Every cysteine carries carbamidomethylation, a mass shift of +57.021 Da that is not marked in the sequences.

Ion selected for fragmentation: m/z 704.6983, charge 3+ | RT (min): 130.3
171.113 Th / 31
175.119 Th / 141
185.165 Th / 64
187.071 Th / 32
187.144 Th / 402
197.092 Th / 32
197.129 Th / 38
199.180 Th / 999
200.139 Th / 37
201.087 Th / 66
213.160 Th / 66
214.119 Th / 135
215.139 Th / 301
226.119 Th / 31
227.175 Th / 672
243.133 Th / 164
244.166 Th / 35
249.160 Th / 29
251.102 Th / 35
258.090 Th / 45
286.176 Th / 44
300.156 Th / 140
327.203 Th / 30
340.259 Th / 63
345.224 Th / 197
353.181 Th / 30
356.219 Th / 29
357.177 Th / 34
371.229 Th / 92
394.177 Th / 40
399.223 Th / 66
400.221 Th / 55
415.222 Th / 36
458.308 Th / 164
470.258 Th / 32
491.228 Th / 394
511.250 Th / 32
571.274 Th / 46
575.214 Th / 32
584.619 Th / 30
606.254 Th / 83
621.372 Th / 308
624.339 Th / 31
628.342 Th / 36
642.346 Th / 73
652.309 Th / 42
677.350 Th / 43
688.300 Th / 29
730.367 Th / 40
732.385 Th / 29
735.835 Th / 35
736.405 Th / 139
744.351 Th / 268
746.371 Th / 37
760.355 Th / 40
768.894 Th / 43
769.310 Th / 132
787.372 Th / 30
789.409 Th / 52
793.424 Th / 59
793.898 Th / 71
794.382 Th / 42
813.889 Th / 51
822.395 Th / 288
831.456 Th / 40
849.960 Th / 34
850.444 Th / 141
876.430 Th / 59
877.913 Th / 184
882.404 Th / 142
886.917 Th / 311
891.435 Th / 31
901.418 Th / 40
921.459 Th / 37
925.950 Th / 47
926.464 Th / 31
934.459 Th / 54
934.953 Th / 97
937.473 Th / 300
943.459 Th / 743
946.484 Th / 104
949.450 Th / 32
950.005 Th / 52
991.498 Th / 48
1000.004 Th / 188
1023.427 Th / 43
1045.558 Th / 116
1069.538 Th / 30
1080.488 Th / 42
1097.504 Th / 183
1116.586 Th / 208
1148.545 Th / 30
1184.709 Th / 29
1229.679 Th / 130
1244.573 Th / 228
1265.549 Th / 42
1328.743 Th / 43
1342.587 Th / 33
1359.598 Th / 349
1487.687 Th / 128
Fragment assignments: 175.119 = y1, 345.224 = y3, 458.308 = y4, 621.372 = y5, 736.405 = y6, 850.444 = y7, 937.473 = y8, 1097.504 = y9, 1244.573 = y10, 1359.598 = y11, 1487.687 = y12, 744.351 = y12++, 822.395 = y14++, 886.917 = y15++, 943.459 = y16++, 1000.004 = y17++, 227.175 = b2, 340.259 = b3, 1080.488 = y9-NH3, 735.835 = y12-NH3++, 813.889 = y14-NH3++, 877.913 = y15-H2O++, 934.459 = y16-H2O++, 934.953 = y16-NH3++, 199.180 = a2, 171.113 = internal LG, 187.071 = internal EG, 215.139 = internal LE-CO, 243.133 = internal LE, 300.156 = internal LEG, 356.219 = internal LLE, 399.223 = internal LEGV, 400.221 = internal GVKD
Peptide matches:
1. ILLEGVKDFCSNDYLGLR - secure
PTMs: only the fixed ones
Theoretical neutral mass: 2111.0721 Da
Precursor mass error: +0.4 ppm
Bond coverage: 15 of 17
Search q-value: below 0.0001
Protein match: Putative 8-amino-7-oxononanoate synthase (bioF, O66875)
Observed mass: 2111.073 Da
Order not shown by the fragments: G5-V6, G16-L17

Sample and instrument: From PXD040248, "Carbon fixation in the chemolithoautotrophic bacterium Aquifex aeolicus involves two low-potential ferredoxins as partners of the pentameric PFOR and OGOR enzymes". Sample source (organism): Aquifex aeolicus. Recorded for this sample: strain: VF5; material: cells; medium: SME mineral medium with H2/CO2 and thiosulfate; time: late exponential phase; extract: soluble fraction. Enzymatic digestion was performed using trypsin. Instrument = Q Exactive; fragmentation = HCD.